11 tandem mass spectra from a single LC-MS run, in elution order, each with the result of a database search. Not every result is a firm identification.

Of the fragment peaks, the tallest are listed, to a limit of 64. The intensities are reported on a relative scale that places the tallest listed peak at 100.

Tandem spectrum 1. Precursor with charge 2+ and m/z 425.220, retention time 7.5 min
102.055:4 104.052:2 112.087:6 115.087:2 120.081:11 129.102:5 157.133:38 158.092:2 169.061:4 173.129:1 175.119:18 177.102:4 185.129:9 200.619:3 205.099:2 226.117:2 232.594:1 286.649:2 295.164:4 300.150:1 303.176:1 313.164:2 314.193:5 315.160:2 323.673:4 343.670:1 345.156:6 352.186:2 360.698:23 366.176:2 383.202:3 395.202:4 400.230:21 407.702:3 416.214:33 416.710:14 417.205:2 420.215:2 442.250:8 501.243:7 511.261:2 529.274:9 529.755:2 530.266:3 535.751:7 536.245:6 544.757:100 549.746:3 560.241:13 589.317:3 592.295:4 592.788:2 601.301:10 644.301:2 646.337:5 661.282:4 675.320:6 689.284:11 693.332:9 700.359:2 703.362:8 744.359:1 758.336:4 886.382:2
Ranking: unknown

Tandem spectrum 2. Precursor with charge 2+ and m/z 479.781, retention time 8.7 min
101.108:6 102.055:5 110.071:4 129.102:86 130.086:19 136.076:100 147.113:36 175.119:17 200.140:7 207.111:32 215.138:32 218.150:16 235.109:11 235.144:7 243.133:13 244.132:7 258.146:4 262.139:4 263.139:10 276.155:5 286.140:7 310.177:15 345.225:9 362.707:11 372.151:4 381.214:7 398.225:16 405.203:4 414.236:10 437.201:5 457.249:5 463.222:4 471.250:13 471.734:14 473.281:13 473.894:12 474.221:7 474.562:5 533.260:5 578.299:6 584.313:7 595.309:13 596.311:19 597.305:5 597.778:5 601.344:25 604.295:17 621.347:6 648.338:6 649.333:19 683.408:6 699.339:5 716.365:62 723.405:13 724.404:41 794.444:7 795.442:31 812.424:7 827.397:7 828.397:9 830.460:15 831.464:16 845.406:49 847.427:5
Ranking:
1. KLIAGAEEK (90%)
PTMs: none
Molecular formula: C42H75N11O14
Calculated monoisotopic mass: 957.5495 Da
Cleavages seen: 5 of 8
Source protein: Mammalian cell entry related domain protein (Amuc_0161, B2ULW1)
Protein's organism: Akkermansia muciniphila
Fragment assignments:
101.108 6 a1
102.055 5 imm E
110.071 4 ?
129.102 86 y1-H2O
130.086 19 y1-NH3
136.076 100 ?
147.113 36 y1
175.119 17 ?
200.140 7 ?
207.111 32 ?
215.138 32 ?
218.150 16 ?
235.109 11 ?
235.144 7 ?
243.133 13 ?
244.132 7 ?
258.146 4 y2-H2O
262.139 4 ?
263.139 10 ?
276.155 5 y2
286.140 7 ?
310.177 15 ?
345.225 9 ?
362.707 11 ?
372.151 4 ?
381.214 7 ?
398.225 16 ?
405.203 4 ?
414.236 10 ?
437.201 5 ?
457.249 5 ?
463.222 4 ?
471.250 13 ?
471.734 14 ?
473.281 13 ?
473.894 12 ?
474.221 7 ?
474.562 5 ?
533.260 5 y5
578.299 6 ?
584.313 7 ?
595.309 13 ?
596.311 19 ?
597.305 5 ?
597.778 5 ?
601.344 25 ?
604.295 17 y6
621.347 6 ?
648.338 6 ?
649.333 19 ?
683.408 6 b7
699.339 5 ?
716.365 62 ?
723.405 13 ?
724.404 41 ?
794.444 7 b8-H2O
795.442 31 ?
812.424 7 ?
827.397 7 ?
828.397 9 ?
830.460 15 y8
831.464 16 y8 13C
845.406 49 ?
847.427 5 ?

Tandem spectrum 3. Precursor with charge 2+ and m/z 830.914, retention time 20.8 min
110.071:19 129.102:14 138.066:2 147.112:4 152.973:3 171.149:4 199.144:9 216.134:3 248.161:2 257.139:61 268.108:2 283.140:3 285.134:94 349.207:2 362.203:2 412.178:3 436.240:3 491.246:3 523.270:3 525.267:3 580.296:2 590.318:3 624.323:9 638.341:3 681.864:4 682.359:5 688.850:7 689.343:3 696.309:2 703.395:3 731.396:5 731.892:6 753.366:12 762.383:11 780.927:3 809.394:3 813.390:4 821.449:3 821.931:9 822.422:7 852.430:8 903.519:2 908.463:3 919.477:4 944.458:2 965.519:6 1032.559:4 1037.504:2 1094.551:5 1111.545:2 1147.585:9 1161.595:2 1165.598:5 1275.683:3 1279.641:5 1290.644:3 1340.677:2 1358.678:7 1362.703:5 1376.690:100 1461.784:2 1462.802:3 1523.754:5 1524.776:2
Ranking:
1. HFPNAELVETSSTTK (99%)
PTMs: none
Molecular formula: C72H113N19O26
Calculated monoisotopic mass: 1659.8104 Da
Cleavages seen: 14 of 14
Source protein: Bifunctional chorismate mutase/prephenate dehydratase (Amuc_0009, B2UL67)
Protein's organism: Akkermansia muciniphila
Fragment assignments:
110.071 19 imm H
129.102 14 y1-H2O
138.066 2 ?
147.112 4 y1
152.973 3 ?
171.149 4 ?
199.144 9 ?
216.134 3 ?
248.161 2 y2
257.139 61 a2
268.108 2 ?
283.140 3 int(PNA)
285.134 94 b2
349.207 2 y3
362.203 2 ?
412.178 3 ?
436.240 3 y4
491.246 3 ?
523.270 3 y5
525.267 3 int(PNAEL)
580.296 2 ?
590.318 3 ?
624.323 9 y6
638.341 3 ?
681.864 4 ?
682.359 5 ?
688.850 7 y13²⁺
689.343 3 ?
696.309 2 b6
703.395 3 ?
731.396 5 ?
731.892 6 ?
753.366 12 y7
762.383 11 y14²⁺
780.927 3 ?
809.394 3 b7
813.390 4 ?
821.449 3 ?
821.931 9 ?
822.422 7 ?
852.430 8 y8
903.519 2 ?
908.463 3 b8
919.477 4 ?
944.458 2 ?
965.519 6 y9
1032.559 4 ?
1037.504 2 b9
1094.551 5 y10
1111.545 2 ?
1147.585 9 y11-H2O
1161.595 2 ?
1165.598 5 y11
1275.683 3 ?
1279.641 5 y12
1290.644 3 ?
1340.677 2 ?
1358.678 7 y13-H2O
1362.703 5 ?
1376.690 100 y13
1461.784 2 ?
1462.802 3 ?
1523.754 5 y14
1524.776 2 ?

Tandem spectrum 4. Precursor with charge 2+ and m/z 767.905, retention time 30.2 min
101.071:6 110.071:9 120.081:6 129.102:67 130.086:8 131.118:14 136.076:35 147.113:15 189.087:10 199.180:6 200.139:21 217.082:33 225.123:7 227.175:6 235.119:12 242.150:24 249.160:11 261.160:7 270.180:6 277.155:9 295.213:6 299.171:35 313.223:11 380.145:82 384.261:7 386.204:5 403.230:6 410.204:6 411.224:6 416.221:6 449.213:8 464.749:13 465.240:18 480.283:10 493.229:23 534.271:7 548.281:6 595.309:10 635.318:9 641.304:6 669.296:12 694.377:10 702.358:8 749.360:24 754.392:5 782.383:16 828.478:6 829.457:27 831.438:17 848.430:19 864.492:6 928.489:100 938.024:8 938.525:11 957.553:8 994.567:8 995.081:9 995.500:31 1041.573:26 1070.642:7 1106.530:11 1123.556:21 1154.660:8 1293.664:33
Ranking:
1. IQGLQFVNTMQQK (99%)
PTMs: none
Molecular formula: C67H111N19O20S
Calculated monoisotopic mass: 1533.7973 Da
Cleavages seen: 10 of 12
Source protein: Anion transporter (Amuc_0859, B2UQF7)
Protein's organism: Akkermansia muciniphila
Fragment assignments:
101.071 6 imm Q
110.071 9 ?
120.081 6 imm F
129.102 67 y1-H2O
130.086 8 y1-NH3
131.118 14 ?
136.076 35 ?
147.113 15 y1
189.087 10 ?
199.180 6 ?
200.139 21 ?
217.082 33 ?
225.123 7 b2-NH3
227.175 6 ?
235.119 12 ?
242.150 24 b2
249.160 11 ?
261.160 7 ?
270.180 6 ?
277.155 9 ?
295.213 6 ?
299.171 35 b3
313.223 11 ?
380.145 82 ?
384.261 7 ?
386.204 5 y3-NH3
403.230 6 y3
410.204 6 ?
411.224 6 ?
416.221 6 ?
449.213 8 ?
464.749 13 ?
465.240 18 ?
480.283 10 ?
493.229 23 ?
534.271 7 y4
548.281 6 ?
595.309 10 ?
635.318 9 y5
641.304 6 ?
669.296 12 ?
694.377 10 ?
702.358 8 y12-H2O²⁺
749.360 24 y6
754.392 5 ?
782.383 16 ?
828.478 6 ?
829.457 27 ?
831.438 17 ?
848.430 19 y7
864.492 6 ?
928.489 100 ?
938.024 8 ?
938.525 11 ?
957.553 8 ?
994.567 8 ?
995.081 9 ?
995.500 31 y8
1041.573 26 ?
1070.642 7 ?
1106.530 11 y9-NH3
1123.556 21 y9
1154.660 8 ?
1293.664 33 y11
Apparently also in the isolation window: AKILFLESNTLLKPAIHTYK, charge 3, m/z 767.45; its peaks: 200.139 b2; 313.223 b3; 411.224 y3; 548.281 y4; 829.457 y7; 957.553 y8; 1070.642 y9

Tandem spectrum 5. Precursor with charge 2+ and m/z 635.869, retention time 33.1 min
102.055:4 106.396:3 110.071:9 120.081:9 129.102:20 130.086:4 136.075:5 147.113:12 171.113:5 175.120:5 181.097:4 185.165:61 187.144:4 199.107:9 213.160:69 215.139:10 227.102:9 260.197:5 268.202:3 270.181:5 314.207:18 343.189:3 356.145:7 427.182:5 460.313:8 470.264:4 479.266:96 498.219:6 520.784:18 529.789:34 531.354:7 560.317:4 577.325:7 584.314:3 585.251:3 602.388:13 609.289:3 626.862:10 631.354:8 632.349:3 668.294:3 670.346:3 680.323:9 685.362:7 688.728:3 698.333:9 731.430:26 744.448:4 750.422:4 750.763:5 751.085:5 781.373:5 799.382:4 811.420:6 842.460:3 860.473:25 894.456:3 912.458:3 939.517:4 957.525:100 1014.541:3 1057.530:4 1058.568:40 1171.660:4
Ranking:
1. VLTPEEAASLIK (99%)
PTMs: none
Molecular formula: C57H99N13O19
Calculated monoisotopic mass: 1269.7180 Da
Cleavages seen: 10 of 11
Source protein: Succinate CoA transferase (Amuc_0206, B2UMA1)
Protein's organism: Akkermansia muciniphila
Fragment assignments:
102.055 4 imm E
106.396 3 ?
110.071 9 ?
120.081 9 ?
129.102 20 y1-H2O
130.086 4 y1-NH3
136.075 5 ?
147.113 12 y1
171.113 5 int(TP-CO)
175.120 5 ?
181.097 4 int(TP-H2O)
185.165 61 a2
187.144 4 int(LT-CO)
199.107 9 int(TP)
213.160 69 b2
215.139 10 int(LT)
227.102 9 int(PE)
260.197 5 y2
268.202 3 ?
270.181 5 ?
314.207 18 b3
343.189 3 ?
356.145 7 int(PEE)
427.182 5 int(PEEA)
460.313 8 y4
470.264 4 y9-H2O²⁺
479.266 96 y9²⁺
498.219 6 int(PEEAA)
520.784 18 y10-H2O²⁺
529.789 34 y10²⁺
531.354 7 y5
560.317 4 ?
577.325 7 y11-H2O²⁺
584.314 3 ?
585.251 3 int(PEEAAS)
602.388 13 y6
609.289 3 ?
626.862 10 p-H2O²⁺
631.354 8 ?
632.349 3 ?
668.294 3 ?
670.346 3 ?
680.323 9 ?
685.362 7 ?
688.728 3 ?
698.333 9 ?
731.430 26 y7
744.448 4 ?
750.422 4 ?
750.763 5 ?
751.085 5 ?
781.373 5 ?
799.382 4 ?
811.420 6 b8
842.460 3 y8-H2O
860.473 25 y8
894.456 3 ?
912.458 3 ?
939.517 4 y9-H2O
957.525 100 y9
1014.541 3 ?
1057.530 4 ?
1058.568 40 y10
1171.660 4 y11

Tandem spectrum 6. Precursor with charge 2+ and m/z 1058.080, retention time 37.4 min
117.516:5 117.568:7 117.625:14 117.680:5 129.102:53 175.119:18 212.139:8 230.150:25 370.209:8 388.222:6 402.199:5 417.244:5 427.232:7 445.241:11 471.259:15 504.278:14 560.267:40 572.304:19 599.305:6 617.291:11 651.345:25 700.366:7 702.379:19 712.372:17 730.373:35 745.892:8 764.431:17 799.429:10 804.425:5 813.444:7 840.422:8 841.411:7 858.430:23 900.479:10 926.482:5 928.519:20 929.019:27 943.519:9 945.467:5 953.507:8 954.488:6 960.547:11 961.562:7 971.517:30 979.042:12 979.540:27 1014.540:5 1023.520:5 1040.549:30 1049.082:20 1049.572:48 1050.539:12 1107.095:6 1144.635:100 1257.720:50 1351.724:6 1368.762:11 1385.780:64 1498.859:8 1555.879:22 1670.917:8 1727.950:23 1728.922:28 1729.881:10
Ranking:
1. SATKGDGIQLSPPVIFSLER (99%)
PTMs: none
Molecular formula: C94H155N25O30
Calculated monoisotopic mass: 2114.1372 Da
Cleavages seen: 15 of 19
Source protein: Large ribosomal subunit assembly factor BipA (bipA, B2UQ24)
Protein's organism: Akkermansia muciniphila
Fragment assignments:
117.516 5 ?
117.568 7 ?
117.625 14 ?
117.680 5 ?
129.102 53 ?
175.119 18 y1
212.139 8 int(TK-H2O)
230.150 25 int(TK)
370.209 8 b4-H2O
388.222 6 b4
402.199 5 int(TKGD)
417.244 5 y3
427.232 7 b5-H2O
445.241 11 b5
471.259 15 ?
504.278 14 y4
560.267 40 b6
572.304 19 ?
599.305 6 ?
617.291 11 b7
651.345 25 y5
700.366 7 ?
702.379 19 a8
712.372 17 ?
730.373 35 b8
745.892 8 ?
764.431 17 y6
799.429 10 ?
804.425 5 ?
813.444 7 ?
840.422 8 b9-H2O
841.411 7 b9-NH3
858.430 23 b9
900.479 10 ?
926.482 5 ?
928.519 20 y17²⁺
929.019 27 y17²⁺ 13C
943.519 9 y8-NH3
945.467 5 ?
953.507 8 b10-H2O
954.488 6 b10-NH3
960.547 11 y8
961.562 7 ?
971.517 30 b10
979.042 12 y18²⁺
979.540 27 y18²⁺ 13C
1014.540 5 ?
1023.520 5 ?
1040.549 30 b11-H2O
1049.082 20 p-H2O²⁺
1049.572 48 p-NH3²⁺
1050.539 12 ?
1107.095 6 ?
1144.635 100 y10
1257.720 50 y11
1351.724 6 b14
1368.762 11 y12-NH3
1385.780 64 y12
1498.859 8 y13
1555.879 22 y14
1670.917 8 y15
1727.950 23 y16
1728.922 28 ?
1729.881 10 ?

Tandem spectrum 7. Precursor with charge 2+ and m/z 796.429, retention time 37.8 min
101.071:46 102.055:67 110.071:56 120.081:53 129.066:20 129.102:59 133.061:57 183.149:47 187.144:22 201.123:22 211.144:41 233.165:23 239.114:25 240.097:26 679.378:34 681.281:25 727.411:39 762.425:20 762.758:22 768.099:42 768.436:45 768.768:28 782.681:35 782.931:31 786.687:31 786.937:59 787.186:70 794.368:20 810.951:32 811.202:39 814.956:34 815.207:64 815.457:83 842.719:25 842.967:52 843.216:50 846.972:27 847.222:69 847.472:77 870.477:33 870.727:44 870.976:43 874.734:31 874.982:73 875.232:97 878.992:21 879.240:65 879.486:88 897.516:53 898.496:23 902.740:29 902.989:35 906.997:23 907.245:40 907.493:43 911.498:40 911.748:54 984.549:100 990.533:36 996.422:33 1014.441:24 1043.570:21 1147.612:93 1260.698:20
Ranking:
1. FSPLYSGIIEGVGPR (90%)
PTMs: none
Molecular formula: C74H114N18O21
Calculated monoisotopic mass: 1590.8406 Da
Cleavages seen: 6 of 14
Source protein: tRNA uridine 5-carboxymethylaminomethyl modification enzyme MnmG (mnmG, B2UQB0)
Protein's organism: Akkermansia muciniphila
Fragment assignments:
101.071 46 ?
102.055 67 imm E
110.071 56 ?
120.081 53 imm F
129.066 20 ?
129.102 59 ?
133.061 57 ?
183.149 47 ?
187.144 22 ?
201.123 22 ?
211.144 41 ?
233.165 23 ?
239.114 25 ?
240.097 26 ?
679.378 34 y13²⁺
681.281 25 ?
727.411 39 y7
762.425 20 ?
762.758 22 ?
768.099 42 ?
768.436 45 ?
768.768 28 ?
782.681 35 ?
782.931 31 ?
786.687 31 ?
786.937 59 ?
787.186 70 ?
794.368 20 ?
810.951 32 ?
811.202 39 ?
814.956 34 ?
815.207 64 ?
815.457 83 ?
842.719 25 ?
842.967 52 ?
843.216 50 ?
846.972 27 ?
847.222 69 ?
847.472 77 ?
870.477 33 ?
870.727 44 ?
870.976 43 ?
874.734 31 ?
874.982 73 ?
875.232 97 ?
878.992 21 ?
879.240 65 ?
879.486 88 ?
897.516 53 y9
898.496 23 ?
902.740 29 ?
902.989 35 ?
906.997 23 ?
907.245 40 ?
907.493 43 ?
911.498 40 ?
911.748 54 ?
984.549 100 y10
990.533 36 ?
996.422 33 ?
1014.441 24 ?
1043.570 21 ?
1147.612 93 y11
1260.698 20 y12

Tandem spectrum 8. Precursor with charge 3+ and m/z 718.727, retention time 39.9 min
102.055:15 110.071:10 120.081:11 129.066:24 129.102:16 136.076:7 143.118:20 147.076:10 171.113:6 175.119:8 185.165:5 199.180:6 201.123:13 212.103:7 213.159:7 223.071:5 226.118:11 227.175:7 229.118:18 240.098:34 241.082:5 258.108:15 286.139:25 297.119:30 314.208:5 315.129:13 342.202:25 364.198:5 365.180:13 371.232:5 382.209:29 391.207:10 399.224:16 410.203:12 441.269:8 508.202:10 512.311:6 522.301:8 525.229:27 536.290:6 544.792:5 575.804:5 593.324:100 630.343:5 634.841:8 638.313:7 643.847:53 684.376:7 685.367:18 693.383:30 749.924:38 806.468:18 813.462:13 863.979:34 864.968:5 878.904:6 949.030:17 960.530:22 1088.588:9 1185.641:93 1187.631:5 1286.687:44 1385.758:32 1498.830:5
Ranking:
1. EQGIDLIVTPQFKYYLAR (99%)
PTMs: none
Molecular formula: C101H156N24O28
Calculated monoisotopic mass: 2153.1521 Da
Cleavages seen: 14 of 17
Source protein: beta-N-acetylhexosaminidase (Amuc_1032, B2UQX3)
Protein's organism: Akkermansia muciniphila
Fragment assignments:
102.055 15 a1
110.071 10 ?
120.081 11 imm F
129.066 24 ?
129.102 16 ?
136.076 7 imm Y
143.118 20 int(GI-CO)
147.076 10 ?
171.113 6 int(GI)
175.119 8 y1
185.165 5 int(IV-CO)
199.180 6 int(LI-CO)
201.123 13 int(VT)
212.103 7 ?
213.159 7 int(IV)
223.071 5 ?
226.118 11 int(PQ)
227.175 7 int(LI)
229.118 18 int(ID)
240.098 34 b2-H2O
241.082 5 b2-NH3
258.108 15 b2
286.139 25 int(GID)
297.119 30 b3-H2O
314.208 5 int(IVT)
315.129 13 b3
342.202 25 int(IDL)
364.198 5 ?
365.180 13 ?
371.232 5 ?
382.209 29 ?
391.207 10 ?
399.224 16 int(GIDL)
410.203 12 b4-H2O
441.269 8 int(DLIV)
508.202 10 ?
512.311 6 ?
522.301 8 y4
525.229 27 b5-H2O
536.290 6 y8-NH3²⁺
544.792 5 y8²⁺
575.804 5 ?
593.324 100 y9²⁺
630.343 5 ?
634.841 8 y10-H2O²⁺
638.313 7 b6-H2O
643.847 53 y10²⁺
684.376 7 y11-H2O²⁺
685.367 18 y5
693.383 30 y11²⁺
749.924 38 y12²⁺
806.468 18 y13²⁺
813.462 13 y6
863.979 34 y14²⁺
864.968 5 ?
878.904 6 ?
949.030 17 y16²⁺
960.530 22 y7
1088.588 9 y8
1185.641 93 y9
1187.631 5 ?
1286.687 44 y10
1385.758 32 y11
1498.830 5 y12

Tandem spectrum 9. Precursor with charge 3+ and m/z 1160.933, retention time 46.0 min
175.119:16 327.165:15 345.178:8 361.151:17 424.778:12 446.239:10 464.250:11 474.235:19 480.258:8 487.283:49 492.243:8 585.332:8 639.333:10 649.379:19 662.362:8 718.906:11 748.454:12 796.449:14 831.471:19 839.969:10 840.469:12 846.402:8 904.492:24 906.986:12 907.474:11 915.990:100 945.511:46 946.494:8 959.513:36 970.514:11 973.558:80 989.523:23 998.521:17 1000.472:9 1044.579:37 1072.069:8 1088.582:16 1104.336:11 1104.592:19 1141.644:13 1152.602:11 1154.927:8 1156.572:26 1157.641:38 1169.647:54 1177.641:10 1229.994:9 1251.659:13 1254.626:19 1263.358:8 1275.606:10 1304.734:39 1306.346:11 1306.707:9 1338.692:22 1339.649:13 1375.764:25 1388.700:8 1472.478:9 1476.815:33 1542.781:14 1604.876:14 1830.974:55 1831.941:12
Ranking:
1. FIREHLYPIPGLLEEMGFSYDPQVGAFKAR (99%)
PTMs: none
Molecular formula: C163H242N40O43S
Calculated monoisotopic mass: 3479.7700 Da
Cleavages seen: 16 of 29
Source protein: Non-specific serine/threonine protein kinase (Amuc_1769, B2UMN1)
Protein's organism: Akkermansia muciniphila
Fragment assignments:
175.119 16 y1
327.165 15 ?
345.178 8 ?
361.151 17 ?
424.778 12 ?
446.239 10 ?
464.250 11 ?
474.235 19 ?
480.258 8 b7²⁺
487.283 49 y9²⁺
492.243 8 ?
585.332 8 b9²⁺
639.333 10 int(PGLLEE)
649.379 19 y6
662.362 8 b11²⁺
718.906 11 b12²⁺
748.454 12 y7
796.449 14 b6
831.471 19 ?
839.969 10 b14²⁺
840.469 12 b14²⁺ 13C
846.402 8 ?
904.492 24 b15²⁺
906.986 12 ?
907.474 11 ?
915.990 100 ?
945.511 46 ?
946.494 8 ?
959.513 36 b7
970.514 11 ?
973.558 80 y9
989.523 23 b17-H2O²⁺
998.521 17 b17²⁺
1000.472 9 ?
1044.579 37 ?
1072.069 8 b18²⁺
1088.582 16 y10
1104.336 11 ?
1104.592 19 ?
1141.644 13 ?
1152.602 11 ?
1154.927 8 p-H2O³⁺
1156.572 26 y21²⁺
1157.641 38 ?
1169.647 54 b9
1177.641 10 ?
1229.994 9 ?
1251.659 13 y11
1254.626 19 b21²⁺
1263.358 8 ?
1275.606 10 ?
1304.734 39 ?
1306.346 11 ?
1306.707 9 b11-NH3
1338.692 22 y12
1339.649 13 ?
1375.764 25 ?
1388.700 8 ?
1472.478 9 ?
1476.815 33 ?
1542.781 14 y14
1604.876 14 ?
1830.974 55 ?
1831.941 12 ?
Apparently also in the isolation window: SGISFPEGATAFLVNGNSSLVVR, charge 2, m/z 1161.61; its peaks: 345.178 b4; 492.243 b5; 831.471 y8; 846.402 b9; 945.511 y9; 1044.579 y10; 1304.734 y12; 1375.764 y13; 1476.815 y14; 1604.876 y16; 1830.974 y18

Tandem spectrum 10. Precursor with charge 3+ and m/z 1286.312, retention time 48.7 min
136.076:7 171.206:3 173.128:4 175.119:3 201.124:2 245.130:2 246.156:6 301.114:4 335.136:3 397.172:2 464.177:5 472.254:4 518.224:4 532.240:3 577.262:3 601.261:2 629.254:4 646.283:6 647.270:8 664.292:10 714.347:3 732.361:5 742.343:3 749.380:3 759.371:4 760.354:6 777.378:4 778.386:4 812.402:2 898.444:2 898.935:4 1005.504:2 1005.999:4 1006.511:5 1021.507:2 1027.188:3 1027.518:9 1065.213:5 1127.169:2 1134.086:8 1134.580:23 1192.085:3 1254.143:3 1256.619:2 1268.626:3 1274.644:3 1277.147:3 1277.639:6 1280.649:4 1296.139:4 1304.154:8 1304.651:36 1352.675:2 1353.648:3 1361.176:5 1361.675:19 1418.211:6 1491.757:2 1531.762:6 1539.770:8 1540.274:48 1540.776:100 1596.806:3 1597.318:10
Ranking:
1. SLYGNELPFLNPQDGTVTINGSTLNM[+15.9949]GSFREIEAR (90%)
PTMs: oxidation on M26
Molecular formula: C167H262N46O57S
Calculated monoisotopic mass: 3855.8738 Da
Cleavages seen: 10 of 34
Source protein: Tetratricopeptide repeat protein (CXU22_09895, A0A2N8HAR9)
Protein's organism: Akkermansia muciniphila
Fragment assignments:
136.076 7 imm Y
171.206 3 ?
173.128 4 a2
175.119 3 y1
201.124 2 b2
245.130 2 int(PF)
246.156 6 y2
301.114 4 int(GNE)
335.136 3 int(YGN)
397.172 2 ?
464.177 5 int(YGNE)
472.254 4 ?
518.224 4 b5-NH3
532.240 3 ?
577.262 3 ?
601.261 2 ?
629.254 4 ?
646.283 6 b6-H2O
647.270 8 b6-NH3
664.292 10 b6
714.347 3 ?
732.361 5 ?
742.343 3 ?
749.380 3 ?
759.371 4 b7-H2O
760.354 6 b7-NH3
777.378 4 b7
778.386 4 b7 13C
812.402 2 ?
898.444 2 ?
898.935 4 ?
1005.504 2 ?
1005.999 4 ?
1006.511 5 y18²⁺
1021.507 2 b9
1027.188 3 ?
1027.518 9 ?
1065.213 5 ?
1127.169 2 ?
1134.086 8 ?
1134.580 23 b10
1192.085 3 ?
1254.143 3 ?
1256.619 2 y23²⁺
1268.626 3 ?
1274.644 3 ?
1277.147 3 ?
1277.639 6 ?
1280.649 4 p-NH3³⁺
1296.139 4 y24-H2O²⁺
1304.154 8 ?
1304.651 36 ?
1352.675 2 ?
1353.648 3 y25-NH3²⁺
1361.176 5 ?
1361.675 19 ?
1418.211 6 ?
1491.757 2 ?
1531.762 6 y28-H2O²⁺
1539.770 8 y13
1540.274 48 ?
1540.776 100 y28²⁺
1596.806 3 ?
1597.318 10 y29²⁺

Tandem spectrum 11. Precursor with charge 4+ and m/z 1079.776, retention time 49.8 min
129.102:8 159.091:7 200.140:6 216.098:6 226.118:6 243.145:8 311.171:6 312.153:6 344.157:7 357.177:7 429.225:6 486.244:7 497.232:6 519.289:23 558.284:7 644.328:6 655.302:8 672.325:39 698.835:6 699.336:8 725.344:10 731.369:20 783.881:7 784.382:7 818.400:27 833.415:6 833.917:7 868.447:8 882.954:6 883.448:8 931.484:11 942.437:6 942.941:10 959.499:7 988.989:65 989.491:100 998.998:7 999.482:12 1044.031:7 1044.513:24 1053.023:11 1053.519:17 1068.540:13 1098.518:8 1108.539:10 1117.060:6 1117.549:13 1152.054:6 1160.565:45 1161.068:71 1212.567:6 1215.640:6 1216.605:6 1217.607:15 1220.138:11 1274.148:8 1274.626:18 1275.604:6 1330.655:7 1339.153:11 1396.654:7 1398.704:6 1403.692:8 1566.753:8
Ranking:
1. NKWGWPVNGEIDMLENISQQPDVVYSTFHLSPDGVSTR (99%)
PTMs: none
Molecular formula: C192H287N51O61S
Calculated monoisotopic mass: 4315.0644 Da
Cleavages seen: 19 of 37
Source protein: Glucan endo-1,3-beta-D-glucosidase (Amuc_0724, B2UQ26)
Protein's organism: Akkermansia muciniphila
Fragment assignments:
129.102 8 ?
159.091 7 imm W
200.140 6 ?
216.098 6 int(SQ)
226.118 6 b2-NH3
243.145 8 b2
311.171 6 int(PVN)
312.153 6 int(PDV)
344.157 7 int(SQQ)
357.177 7 int(LEN)
429.225 6 b3
486.244 7 b4
497.232 6 int(PVNGE)
519.289 23 y5
558.284 7 int(KWGW)
644.328 6 a5
655.302 8 b5-NH3
672.325 39 b5
698.835 6 b12²⁺
699.336 8 b12²⁺ 13C
725.344 10 ?
731.369 20 y7
783.881 7 y14²⁺
784.382 7 y14²⁺ 13C
818.400 27 y8
833.415 6 y15²⁺
833.917 7 y15²⁺ 13C
868.447 8 b7
882.954 6 y16²⁺
883.448 8 ?
931.484 11 y9
942.437 6 b16²⁺
942.941 10 b16²⁺ 13C
959.499 7 ?
988.989 65 y18²⁺
989.491 100 y18²⁺ 13C
998.998 7 ?
999.482 12 ?
1044.031 7 ?
1044.513 24 y19-NH3²⁺
1053.023 11 y19²⁺
1053.519 17 y19²⁺ 13C
1068.540 13 y10
1098.518 8 ?
1108.539 10 y20-NH3²⁺
1117.060 6 ?
1117.549 13 ?
1152.054 6 y21-NH3²⁺
1160.565 45 y21²⁺
1161.068 71 y21²⁺ 13C
1212.567 6 ?
1215.640 6 ?
1216.605 6 ?
1217.607 15 ?
1220.138 11 ?
1274.148 8 ?
1274.626 18 ?
1275.604 6 ?
1330.655 7 ?
1339.153 11 ?
1396.654 7 b12
1398.704 6 ?
1403.692 8 y13
1566.753 8 y14

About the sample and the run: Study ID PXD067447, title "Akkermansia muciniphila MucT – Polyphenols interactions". Taxonomy: Akkermansia muciniphila ATCC BAA-835. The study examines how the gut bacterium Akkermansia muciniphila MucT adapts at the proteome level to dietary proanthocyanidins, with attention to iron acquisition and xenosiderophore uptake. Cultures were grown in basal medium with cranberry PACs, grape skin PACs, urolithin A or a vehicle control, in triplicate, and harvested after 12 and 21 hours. Cleavage enzyme: trypsin. Precursors were fragmented using HCD; instrument: Orbitrap Exploris 480.